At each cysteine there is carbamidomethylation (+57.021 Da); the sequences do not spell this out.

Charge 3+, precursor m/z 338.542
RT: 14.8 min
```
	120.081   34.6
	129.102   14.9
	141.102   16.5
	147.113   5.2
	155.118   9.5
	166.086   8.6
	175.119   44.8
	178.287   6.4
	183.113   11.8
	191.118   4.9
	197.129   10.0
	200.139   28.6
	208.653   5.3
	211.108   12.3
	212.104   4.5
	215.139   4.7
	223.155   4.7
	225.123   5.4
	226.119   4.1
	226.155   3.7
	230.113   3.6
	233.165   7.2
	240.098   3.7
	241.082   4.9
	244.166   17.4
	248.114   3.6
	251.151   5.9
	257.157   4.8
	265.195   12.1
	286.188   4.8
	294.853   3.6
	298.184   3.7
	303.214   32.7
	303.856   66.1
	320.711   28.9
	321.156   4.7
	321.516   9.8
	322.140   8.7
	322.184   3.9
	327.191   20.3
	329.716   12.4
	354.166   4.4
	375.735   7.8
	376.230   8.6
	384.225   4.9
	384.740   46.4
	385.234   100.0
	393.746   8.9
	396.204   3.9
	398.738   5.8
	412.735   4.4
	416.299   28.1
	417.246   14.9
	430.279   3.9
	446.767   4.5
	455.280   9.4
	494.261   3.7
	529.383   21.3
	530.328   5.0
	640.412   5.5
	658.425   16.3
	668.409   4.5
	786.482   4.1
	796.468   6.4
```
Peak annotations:
m/z 175.12: y1
m/z 303.21: y2
m/z 416.30: y3
m/z 208.65: y3^2+
m/z 529.38: y4
m/z 265.20: y4^2+
m/z 658.43: y5
m/z 329.72: y5^2+
m/z 786.48: y6
m/z 393.75: y6^2+
m/z 286.19: y2-NH3
m/z 640.41: y5-H2O
m/z 320.71: y5-H2O^2+
m/z 384.74: y6-H2O^2+
m/z 385.23: y6-NH3^2+
m/z 211.11: b2-NH3
m/z 200.14: a2
Peptide: NIQELLKR (near certain, 99%)
PTMs: none | Molecular formula: C44H80N14O13 | Explained intensity: 50% | Cleavages seen: 6 of 7 | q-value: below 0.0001 | Protein match: Tektin-4 (Tekt4, Q149S1) | Residues: 185-192 | Species: Mus musculus | Order not fixed by the main ion series: N1-I2

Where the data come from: The origin of the sample is Mus musculus. Sample details: material: chromatoid body from testis; genotype: Smg6 germ-cell conditional knockout (Ngn3-Cre); extract: DDX4 immunoprecipitation (chromatoid body isolation). The protease used was trypsin. Which instrument and fragmentation? LTQ Orbitrap Elite and HCD.